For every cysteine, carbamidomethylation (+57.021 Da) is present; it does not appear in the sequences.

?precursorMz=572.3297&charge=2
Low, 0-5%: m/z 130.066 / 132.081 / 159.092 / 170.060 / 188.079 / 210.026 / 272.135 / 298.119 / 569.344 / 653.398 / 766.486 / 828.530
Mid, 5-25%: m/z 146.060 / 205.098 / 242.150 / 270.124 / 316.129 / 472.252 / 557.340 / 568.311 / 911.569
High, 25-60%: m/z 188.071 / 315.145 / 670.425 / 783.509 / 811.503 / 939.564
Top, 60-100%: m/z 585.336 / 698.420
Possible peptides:
1) RDSLLIIQW - confident, 99%
PTMs: none
Formula: C53H86N14O14
Theoretical neutral mass: 1142.6448 Da
Error: +0.0 ppm
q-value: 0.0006
Protein: Myosin-7 (Myh7, Q91Z83)
Residues: 808-816
Species: Mus musculus
Measured neutral mass: 1142.645 Da
Residues whose order the peaks leave open: R1-D2, S3-L4
Assigned peaks:
m/z 698.420: b6
m/z 585.336: b5
m/z 670.425: a6
m/z 783.509: a7
m/z 811.503: b7
m/z 315.145: y2-H2O
m/z 939.564: b8
m/z 911.569: a8
m/z 557.340: a5
m/z 316.129: y2-NH3
m/z 472.252: b4
m/z 205.098: y1
m/z 242.150: internal IQ
m/z 568.311: b5-NH3
m/z 159.092: imm W
m/z 272.135: b2

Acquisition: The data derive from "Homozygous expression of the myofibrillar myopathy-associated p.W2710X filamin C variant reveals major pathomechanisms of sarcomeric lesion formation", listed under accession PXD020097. The specimen is from Mus musculus. Sample conditions: material: soleus muscle fiber sarcoplasm, laser-microdissected; extract: tryptic digest. The digestion used trypsin. Measurements were performed with Q Exactive as the instrument.